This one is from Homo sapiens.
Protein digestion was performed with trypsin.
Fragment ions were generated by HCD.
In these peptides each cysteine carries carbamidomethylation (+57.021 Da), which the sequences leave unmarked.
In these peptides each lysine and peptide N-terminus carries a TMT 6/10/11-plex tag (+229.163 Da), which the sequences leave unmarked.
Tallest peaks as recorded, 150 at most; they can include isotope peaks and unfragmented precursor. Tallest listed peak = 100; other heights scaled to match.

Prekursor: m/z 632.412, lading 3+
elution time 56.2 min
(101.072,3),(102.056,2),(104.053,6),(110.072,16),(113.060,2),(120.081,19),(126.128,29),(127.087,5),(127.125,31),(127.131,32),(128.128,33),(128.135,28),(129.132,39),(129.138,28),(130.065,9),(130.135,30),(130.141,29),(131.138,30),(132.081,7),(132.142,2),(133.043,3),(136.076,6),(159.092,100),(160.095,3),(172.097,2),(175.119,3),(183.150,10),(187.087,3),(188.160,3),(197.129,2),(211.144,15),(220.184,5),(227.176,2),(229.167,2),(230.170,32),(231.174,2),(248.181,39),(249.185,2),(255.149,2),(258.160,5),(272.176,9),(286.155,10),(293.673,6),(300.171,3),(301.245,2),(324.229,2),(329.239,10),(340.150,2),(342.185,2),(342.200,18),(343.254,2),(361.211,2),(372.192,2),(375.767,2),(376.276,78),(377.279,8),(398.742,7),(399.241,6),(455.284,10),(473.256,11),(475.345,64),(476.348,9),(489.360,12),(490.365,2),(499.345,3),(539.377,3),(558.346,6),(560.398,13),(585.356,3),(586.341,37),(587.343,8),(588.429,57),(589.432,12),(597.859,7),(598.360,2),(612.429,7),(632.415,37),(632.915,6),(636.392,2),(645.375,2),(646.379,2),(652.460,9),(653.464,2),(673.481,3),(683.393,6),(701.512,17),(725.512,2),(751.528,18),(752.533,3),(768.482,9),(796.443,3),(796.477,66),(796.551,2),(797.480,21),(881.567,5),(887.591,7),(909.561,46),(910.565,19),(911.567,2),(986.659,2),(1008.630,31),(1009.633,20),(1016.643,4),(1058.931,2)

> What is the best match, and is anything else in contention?
ENLPLIVWLLVK 0.99

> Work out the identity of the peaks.
y1 = 376.276; y2 = 475.345; y3 = 588.429; y4 = 701.512; y5 = 887.591; y6 = 986.659; b2 = 473.256; b3 = 586.341; b4 = 683.393; b5 = 796.477; b6 = 909.561; b7 = 1008.630; a3 = 558.346; a5 = 768.482; a6 = 881.567; p^3+ = 632.415; internal LP-CO = 183.150; internal LP = 211.144; internal LI = 227.176; internal VW-CO = 258.160; internal WL-CO = 272.176; internal VW = 286.155; internal WL = 300.171; internal LPL = 324.229; internal IVW = 399.241; imm E = 102.056; imm W = 159.092; tag ion = 230.170; reporter ion = 126.128; reporter ion = 127.125; reporter ion = 127.131; reporter ion = 128.128; reporter ion = 128.135; reporter ion = 129.132; reporter ion = 129.138; reporter ion = 130.135; reporter ion = 130.141; reporter ion = 131.138; reporter ion iso1 = 132.142; imm W iso1 = 160.095; tag ion iso1 = 231.174; y1 iso1 = 377.279; y2 iso1 = 476.348; b3 iso1 = 587.343; y3 iso1 = 589.432; b5 iso1 = 797.480; b6 iso1 = 910.565; b6 iso2 = 911.567; b7 iso1 = 1009.633

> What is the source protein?
Dolichol-phosphate mannosyltransferase subunit 1 (DPM1, O60762), residues 38 to 49.

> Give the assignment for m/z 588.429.
m/z: 588.429 | Ion: y3 | Description: the last 3 residues (LVK), charge 1+

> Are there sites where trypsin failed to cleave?
No.

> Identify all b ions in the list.
b2, b3, b4, b5, b6 and b7.